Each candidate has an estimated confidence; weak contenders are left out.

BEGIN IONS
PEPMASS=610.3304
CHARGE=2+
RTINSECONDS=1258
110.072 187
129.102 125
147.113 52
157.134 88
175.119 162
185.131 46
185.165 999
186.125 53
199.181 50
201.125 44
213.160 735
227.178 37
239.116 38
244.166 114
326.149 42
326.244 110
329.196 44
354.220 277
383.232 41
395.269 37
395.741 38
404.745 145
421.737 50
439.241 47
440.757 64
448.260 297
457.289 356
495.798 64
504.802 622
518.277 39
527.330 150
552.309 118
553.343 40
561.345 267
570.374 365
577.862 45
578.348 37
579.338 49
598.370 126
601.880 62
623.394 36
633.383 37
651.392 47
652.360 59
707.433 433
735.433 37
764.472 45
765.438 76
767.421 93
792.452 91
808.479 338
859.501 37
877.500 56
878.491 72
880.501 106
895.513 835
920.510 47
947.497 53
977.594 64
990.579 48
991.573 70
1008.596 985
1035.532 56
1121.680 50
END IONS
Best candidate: ALDGAGHAPAALR (0.90)
Formula: C52H86N18O16; Theoretical neutral mass: 1218.6469 Da; Intensity explained: 10%; Bond coverage: 7 of 12; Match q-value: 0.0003; From protein: 4a-hydroxytetrahydrobiopterin dehydratase (LOC123099184, A0A3B6U6R2)
Fragment annotation: 110.07: immonium H; 157.13: a2; 175.12: y1; 185.13: b2; 518.28: y11++; 527.33: y5; 598.37: y6; 735.43: y7; 792.45: y8; 920.51: y10; 1035.53: y11

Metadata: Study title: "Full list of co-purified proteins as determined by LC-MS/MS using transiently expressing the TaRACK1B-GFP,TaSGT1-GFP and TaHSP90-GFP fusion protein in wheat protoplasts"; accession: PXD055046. In terms of species, the sample is from Triticum aestivum. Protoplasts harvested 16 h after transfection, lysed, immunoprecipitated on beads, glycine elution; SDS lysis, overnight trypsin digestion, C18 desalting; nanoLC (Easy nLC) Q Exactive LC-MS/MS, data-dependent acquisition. Sample details: material: protoplasts; genotype: transient expression of TaSGT1-GFP; treatment: bait TaSGT1-GFP; time: 16 h after transfection; extract: immunoprecipitation eluate. The peptides come from proteins digested with trypsin. Fragmented using HCD.